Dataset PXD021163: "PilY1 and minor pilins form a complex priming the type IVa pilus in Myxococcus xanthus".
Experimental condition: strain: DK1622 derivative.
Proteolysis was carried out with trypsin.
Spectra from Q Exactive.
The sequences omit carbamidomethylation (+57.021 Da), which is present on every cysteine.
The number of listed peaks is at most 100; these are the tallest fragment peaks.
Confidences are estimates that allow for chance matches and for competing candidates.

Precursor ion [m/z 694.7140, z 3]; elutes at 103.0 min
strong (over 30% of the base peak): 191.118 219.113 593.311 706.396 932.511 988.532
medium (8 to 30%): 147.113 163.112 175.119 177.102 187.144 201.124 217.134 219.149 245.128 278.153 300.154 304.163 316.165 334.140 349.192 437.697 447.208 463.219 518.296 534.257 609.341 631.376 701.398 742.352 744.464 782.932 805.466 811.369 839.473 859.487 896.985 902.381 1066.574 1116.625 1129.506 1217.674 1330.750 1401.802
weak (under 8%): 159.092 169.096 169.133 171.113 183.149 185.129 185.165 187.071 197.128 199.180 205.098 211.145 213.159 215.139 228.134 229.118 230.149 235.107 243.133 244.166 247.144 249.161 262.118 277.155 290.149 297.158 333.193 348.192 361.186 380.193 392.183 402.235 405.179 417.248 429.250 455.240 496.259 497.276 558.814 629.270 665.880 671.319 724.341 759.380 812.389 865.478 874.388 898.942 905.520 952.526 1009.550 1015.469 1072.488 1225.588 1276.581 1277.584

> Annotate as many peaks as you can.
ion	m/z
y1	175.119
y2	304.163
y3	417.248
y4	518.296
y5	631.376
y6	744.464
y7	859.487
y8	988.532
y9	1116.625
y9++	558.814
y10	1217.674
y10++	609.341
y11	1330.750
y11++	665.880
y12	1401.802
y12++	701.398
y14++	839.473
y15++	896.985
y16++	932.511
b2	219.113
b3	290.149
b4	405.179
b14++	782.932
a2	191.118
int(ADL)	300.154
int(FAD)	334.140
int(LYA)	348.192
int(DLY)	392.183
int(ADLY)	463.219

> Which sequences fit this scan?
AFADLYALTKEDLLTLER (0.90)
Likely co-fragmented peptide: IGFHTDACLGGFVLPFAMK (3+), giving y1 147.113, b2 171.113, y2 278.153, y3 349.192, b4 455.240, y4 496.259, y5 593.311, b6 671.319, y6 706.396, b7 742.352, y7 805.466, b8 902.381, y8 952.526, y9 1009.550, b9 1015.469, y10 1066.574, b10 1072.488, b11 1129.506, b12 1276.581